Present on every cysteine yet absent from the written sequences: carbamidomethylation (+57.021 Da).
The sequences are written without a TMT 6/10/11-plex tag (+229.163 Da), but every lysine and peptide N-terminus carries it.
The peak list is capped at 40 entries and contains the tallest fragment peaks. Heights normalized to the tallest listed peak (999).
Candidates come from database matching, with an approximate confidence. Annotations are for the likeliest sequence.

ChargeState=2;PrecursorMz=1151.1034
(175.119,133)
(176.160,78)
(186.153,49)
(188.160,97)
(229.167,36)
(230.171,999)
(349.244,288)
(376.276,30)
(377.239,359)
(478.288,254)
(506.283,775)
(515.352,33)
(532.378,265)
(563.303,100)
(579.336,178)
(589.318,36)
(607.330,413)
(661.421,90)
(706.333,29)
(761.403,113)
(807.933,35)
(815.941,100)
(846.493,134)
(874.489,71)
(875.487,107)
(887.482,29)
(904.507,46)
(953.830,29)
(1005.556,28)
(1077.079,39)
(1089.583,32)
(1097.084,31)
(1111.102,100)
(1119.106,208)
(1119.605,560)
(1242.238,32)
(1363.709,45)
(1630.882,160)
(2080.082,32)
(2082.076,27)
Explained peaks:
y1 175.12
y2 532.38
y3 661.42
y5 904.51
y6 1005.56
b1 377.24
b2 506.28
b3 607.33
b5 761.40
b6 874.49
y2-NH3 515.35
y5-NH3 887.48
y12-CH4SO 1630.88
b3-H2O 589.32
a1 349.24
a2 478.29
a3 579.34
a6 846.49
precursor-CH4SO++ 1119.11
tag ion 230.17
Best match: FETPGIM(+15.99)QFTNEEKR [confident, 99%]
PTMs: oxidation on M7
Elemental formula: C96[13C]8H163N23[15N]2O31S
Matched intensity: 74%
Protein: 2-oxoglutarate dehydrogenase complex component E1 (Ogdh, Q60597)
Location: 238-252
Order taken from the database: P4-G5, M7-F9, N11-E12

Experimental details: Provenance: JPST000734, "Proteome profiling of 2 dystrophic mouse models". Biological source: Mus musculus. Experimental condition: strain: C57BL/6 background; material: tibialis anterior muscle; health: mixed: healthy and Duchenne muscular dystrophy models; time: 16 weeks of age; multiplexed genotypes: wild type, mdx, mdx52 (3 mice each); fraction: IEF fraction 65. Proteins were subjected to digestion with trypsin. Data were collected with HCD fragmentation on Q Exactive.